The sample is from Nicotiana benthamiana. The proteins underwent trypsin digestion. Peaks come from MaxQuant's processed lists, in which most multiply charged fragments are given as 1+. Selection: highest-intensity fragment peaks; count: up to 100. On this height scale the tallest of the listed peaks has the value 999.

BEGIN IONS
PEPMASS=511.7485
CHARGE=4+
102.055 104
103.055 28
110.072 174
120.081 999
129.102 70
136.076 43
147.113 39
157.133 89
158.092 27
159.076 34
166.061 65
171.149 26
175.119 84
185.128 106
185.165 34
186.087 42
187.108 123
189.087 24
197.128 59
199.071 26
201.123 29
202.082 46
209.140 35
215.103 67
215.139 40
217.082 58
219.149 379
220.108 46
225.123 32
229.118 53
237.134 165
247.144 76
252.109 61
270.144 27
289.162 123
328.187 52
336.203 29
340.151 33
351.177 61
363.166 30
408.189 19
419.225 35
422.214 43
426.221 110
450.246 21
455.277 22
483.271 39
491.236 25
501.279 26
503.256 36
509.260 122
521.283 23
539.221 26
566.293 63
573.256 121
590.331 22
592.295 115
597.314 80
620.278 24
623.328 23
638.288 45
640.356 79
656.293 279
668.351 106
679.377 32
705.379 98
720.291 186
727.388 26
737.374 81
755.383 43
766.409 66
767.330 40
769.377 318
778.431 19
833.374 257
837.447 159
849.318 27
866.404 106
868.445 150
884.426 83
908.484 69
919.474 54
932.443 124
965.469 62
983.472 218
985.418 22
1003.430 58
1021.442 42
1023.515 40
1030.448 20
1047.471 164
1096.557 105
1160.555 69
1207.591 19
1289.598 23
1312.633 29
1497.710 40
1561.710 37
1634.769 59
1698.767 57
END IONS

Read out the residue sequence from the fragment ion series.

At charge 4+, a precursor m/z of 511.7485 gives a neutral mass of 2042.965 Da.

We read the y series from the C-terminus, starting from water plus a proton (19.018):
y1 175.119: +156.101 = R
y2 289.162: +114.043 = N
y3 426.221: +137.059 = H
y4 573.256: +147.035 = M(+15.99)
y5 720.291: +147.035 = M(+15.99)
y6 833.374: +113.083 = L/I
y7 932.443: +99.069 = V
y8 1047.471: +115.028 = D
y9 1160.555: +113.084 = L/I
y10 1289.598: +129.043 = E
y? 1561.710: +272.112 = residues left unassigned
y? 1698.767: +137.057 = H
Last y ion to whole peptide (MH+): 345.21 = residues left unassigned

b fragments, read from the N-terminus, starting with one proton (1.007):
b2 247.144: +246.137 = possibly F + V
b4 483.271: +236.127 = possibly H + V
b5 597.314: +114.043 = N
b6 668.351: +71.037 = A
b7 755.383: +87.032 = S
b8 884.426: +129.043 = E

Between the cleavages of b 247.144 and y 1698.767, by the precursor mass: 99.07 = V

Putting the steps together: {246.137}VHNASELDVLM[Oxidation]M[Oxidation]HNR. This is not a full sequence. L stands for leucine or isoleucine, which have the same mass.

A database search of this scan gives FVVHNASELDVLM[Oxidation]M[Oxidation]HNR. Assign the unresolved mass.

FV weighs 246.137, for the gap of 246.137.
The peptide's calculated mass is 2042.967 Da.

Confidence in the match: confident, 99%
Marked peaks: E immonium = 102.06 | H immonium = 110.07 | F immonium = 120.08 | y1-NH3 = 158.09 | int AS = 159.08 | y1 = 175.12 | int NA = 186.09 | int DV-CO = 187.11 | int SE-CO = 189.09 | int SE-H2O = 199.07 | int LD-CO = 201.12 | int VH-CO = 209.14 | int DV = 215.10 | int SE = 217.08 | a2 = 219.15 | int LD = 229.12 | int VH = 237.13 | b2 = 247.14 | int HN = 252.11 | y2 = 289.16 | int LDV = 328.19 | int VVH = 336.20 | int VHN = 351.18 | int VHNA = 422.21 | y3 = 426.22 | int VVHN = 450.25 | a4 = 455.28 | b4 = 483.27 | y4-CH4SO = 509.26 | y4 = 573.26 | b5 = 597.31 | a6 = 640.36 | y5-CH4SO = 656.29 | b6 = 668.35 | y5 = 720.29 | a7 = 727.39 | b7-H2O = 737.37 | b7 = 755.38 | y6-CH4SO = 769.38 | y6 = 833.37 | y7-CH4SO = 868.45 | b8 = 884.43 | y7 = 932.44 | y8-CH4SO = 983.47 | y8-NH3 = 1030.45 | y8 = 1047.47 | y9-CH4SO = 1096.56 | y9 = 1160.56 | y10 = 1289.60 | y11-CH4SO = 1312.63 | y13-CH4SO = 1497.71 | y13 = 1561.71 | y14-CH4SO = 1634.77 | y14 = 1698.77